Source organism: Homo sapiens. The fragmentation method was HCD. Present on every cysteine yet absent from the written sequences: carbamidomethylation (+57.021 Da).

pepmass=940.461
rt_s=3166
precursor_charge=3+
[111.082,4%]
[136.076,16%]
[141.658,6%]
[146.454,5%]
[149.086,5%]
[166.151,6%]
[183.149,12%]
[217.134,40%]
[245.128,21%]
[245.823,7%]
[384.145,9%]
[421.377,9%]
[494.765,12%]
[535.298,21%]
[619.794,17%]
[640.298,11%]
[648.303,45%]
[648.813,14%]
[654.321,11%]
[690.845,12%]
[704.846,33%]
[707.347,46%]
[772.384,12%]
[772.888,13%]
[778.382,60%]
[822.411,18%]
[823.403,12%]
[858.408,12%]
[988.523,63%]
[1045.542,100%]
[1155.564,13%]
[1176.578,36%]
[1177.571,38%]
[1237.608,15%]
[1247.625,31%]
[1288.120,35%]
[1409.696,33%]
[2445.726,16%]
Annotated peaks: 136.076 [immonium Y], 217.134 [a2], 245.128 [b2], 494.765 [y9(2+)], 535.298 [y4], 619.794 [b10(2+)], 648.303 [b11(2+)], 704.846 [b12(2+)], 707.347 [y6], 778.382 [y7], 988.523 [y9], 1045.542 [y10], 1155.564 [y21(2+)], 1176.578 [y11], 1247.625 [y12]
First choice: PFTYQSTRQEGLYAMGPLAGDNFVR selected as M+1 (90%)
Modifications: none; Elemental formula: C126H188N34O38S; Share of listed intensity explained: 64%; Protein: Oxidative stress-induced growth inhibitor 1 (OSGIN1, Q9UJX0); Measured neutral mass: 2818.361 Da (M+1 peak); Order taken from the database: P1-F2, T3-Y4, Q5-E10, P17-L18, G20-D21, N22-R25